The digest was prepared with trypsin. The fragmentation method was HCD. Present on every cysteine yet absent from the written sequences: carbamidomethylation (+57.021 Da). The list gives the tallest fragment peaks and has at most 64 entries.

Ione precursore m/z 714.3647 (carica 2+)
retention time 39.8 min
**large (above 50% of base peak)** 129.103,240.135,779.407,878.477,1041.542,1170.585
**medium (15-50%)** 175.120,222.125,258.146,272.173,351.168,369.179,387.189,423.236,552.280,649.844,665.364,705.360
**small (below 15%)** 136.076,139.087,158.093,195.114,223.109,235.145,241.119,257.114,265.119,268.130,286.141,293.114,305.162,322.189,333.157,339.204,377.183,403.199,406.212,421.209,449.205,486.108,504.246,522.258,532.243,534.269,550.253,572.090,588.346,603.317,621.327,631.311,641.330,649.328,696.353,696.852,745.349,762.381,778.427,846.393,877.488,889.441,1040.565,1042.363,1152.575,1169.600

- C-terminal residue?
  Residue: arginine (R).

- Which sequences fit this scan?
  EKEYVNIQ[Deamidated]TFR, very strong

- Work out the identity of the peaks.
  immonium Y: 136.076
y1-NH3: 158.093
y1: 175.120
b2-H2O: 240.135
b2-NH3: 241.119
b2: 258.146
internal EY-CO: 265.119
internal EY: 293.114
y2-NH3: 305.162
y2: 322.189
b3-H2O: 369.179
internal YVN: 377.183
b3: 387.189
internal KEY-H2O: 403.199
y3-NH3: 406.212
internal KEY: 421.209
y3: 423.236
a4: 522.258
b4-H2O: 532.243
y4-H2O: 534.269
b4: 550.253
y4: 552.280
a5: 621.327
b5-H2O: 631.311
y10-NH3²⁺: 641.330
b5: 649.328
y10²⁺: 649.844
y5: 665.364
p-H2O²⁺: 705.360
b6-H2O: 745.349
y6-NH3: 762.381
y6: 779.407
y7: 878.477
y8: 1041.542
y9-H2O: 1152.575
y9: 1170.585

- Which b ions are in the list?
  b2, b3, b4 and b5.

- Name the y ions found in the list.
  y1, y2, y3, y4, y5, y6, y7, y8, y9 and y10.

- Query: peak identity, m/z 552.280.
  The annotation at m/z 552.280 is y4, which stands for the last 4 residues (QTFR), charge 1+.

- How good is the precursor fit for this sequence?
  The m/z should be 714.3619 in theory, so the error is +3.9 ppm.